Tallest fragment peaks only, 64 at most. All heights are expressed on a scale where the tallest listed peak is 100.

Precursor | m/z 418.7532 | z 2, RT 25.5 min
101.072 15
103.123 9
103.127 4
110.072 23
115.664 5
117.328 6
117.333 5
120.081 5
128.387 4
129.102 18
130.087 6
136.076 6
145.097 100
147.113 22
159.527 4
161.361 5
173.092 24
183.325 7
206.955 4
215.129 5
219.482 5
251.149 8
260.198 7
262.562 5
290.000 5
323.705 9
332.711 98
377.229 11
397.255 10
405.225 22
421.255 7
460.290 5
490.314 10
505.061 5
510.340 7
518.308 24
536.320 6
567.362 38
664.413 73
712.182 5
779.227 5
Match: TAPGLHLK (high)
Chemical formula: C38H65N11O10 | Theoretical neutral mass: 835.4916 Da | Matched intensity: 76% | Cleavages seen: 6 of 7 | Protein match: Angiotensinogen (AGT, P01019) | Neutral mass: 835.492 Da | Residues whose order the peaks leave open: T1-A2
Annotation: [(145.097, "a2"), (332.711, "y6++"), (664.413, "y6"), (567.362, "y5"), (518.308, "int(PGLHL)"), (173.092, "b2"), (110.072, "imm. H"), (405.225, "int(PGLH)"), (147.113, "y1"), (129.102, "y1-H2O"), (397.255, "y3"), (251.149, "int(LH)"), (260.198, "y2"), (510.340, "y4"), (421.255, "int(GLHL)"), (130.087, "y1-NH3")]

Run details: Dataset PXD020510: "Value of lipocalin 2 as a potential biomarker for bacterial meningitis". The sample derives from Homo sapiens. Experimental condition: material: cerebrospinal fluid. Protein digestion was performed with trypsin. Instrument = Q Exactive HF.